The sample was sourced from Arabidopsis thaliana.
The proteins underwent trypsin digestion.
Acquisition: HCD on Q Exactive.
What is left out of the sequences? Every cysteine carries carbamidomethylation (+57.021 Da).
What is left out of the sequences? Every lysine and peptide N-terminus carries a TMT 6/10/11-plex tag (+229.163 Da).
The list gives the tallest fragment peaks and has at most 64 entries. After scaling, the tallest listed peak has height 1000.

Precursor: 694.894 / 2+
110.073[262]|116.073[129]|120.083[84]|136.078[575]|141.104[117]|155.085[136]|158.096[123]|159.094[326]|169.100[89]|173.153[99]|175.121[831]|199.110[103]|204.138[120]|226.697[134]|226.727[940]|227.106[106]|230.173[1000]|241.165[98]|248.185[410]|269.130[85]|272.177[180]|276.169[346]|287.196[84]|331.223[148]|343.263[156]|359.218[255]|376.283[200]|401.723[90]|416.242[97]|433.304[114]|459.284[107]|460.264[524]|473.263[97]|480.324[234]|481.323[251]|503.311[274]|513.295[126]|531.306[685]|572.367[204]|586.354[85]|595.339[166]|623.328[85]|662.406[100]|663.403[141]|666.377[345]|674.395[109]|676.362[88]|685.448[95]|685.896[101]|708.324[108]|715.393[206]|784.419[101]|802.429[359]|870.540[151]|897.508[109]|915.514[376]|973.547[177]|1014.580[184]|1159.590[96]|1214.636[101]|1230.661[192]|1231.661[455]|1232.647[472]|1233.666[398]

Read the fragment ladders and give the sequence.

Precursor m/z = 694.894, charge = 2+, neutral mass = 1387.773 Da.

y series (read from the C-terminus; start 19.018, water plus a proton):
y1 175.121: +156.103 = R
y? 674.395: +499.274 = a gap that this step does not resolve
y? 973.547: +299.152 = possibly L/I + W
Spacing between the final y ion and MH+: 415.23 = possibly W, or A + D, or E + G, after taking off the terminal +229.16

b ions, from the N-terminus, starting at a proton (1.007):
b1 287.196: +286.189 = G with the terminal +229.16
b2 416.242: +129.046 = E
b3 473.263: +57.021 = G
b4 586.354: +113.091 = L/I
b5 715.393: +129.039 = E
b6 802.429: +87.036 = S
b7 915.514: +113.085 = L/I
b8 1014.580: +99.066 = V
From the end of the b ladder to the whole peptide (MH+, less water): 356.19 = a gap that this step does not resolve

b 1014.580 plus y 175.121 differs from the neutral mass plus two protons by 200.09 = possibly A + E

Together the steps give GEGLESLV[200.09 Da]R, with each open stretch written as its mass. L = Leu or Ile.

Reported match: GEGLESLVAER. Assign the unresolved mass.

Gap 200.09 -> AE (200.080)
Its calculated mass is 1387.751 Da, and the precursor gives 1387.773.

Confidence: 99%
Assigned peaks:
- 230.173: tag ion
- 175.121: y(1)
- 915.514: b(7)
- 802.429: b(6)
- 715.393: b(5)
- 1014.580: b(8)
- 973.547: y(9)
- 158.096: y(1)-NH3
- 897.508: b(7)-H2O
- 674.395: y(6)
- 685.896: precursor-H2O^2
- 784.419: b(6)-H2O
- 416.242: b(2)
- 473.263: b(3)
- 586.354: b(4)
- 287.196: b(1)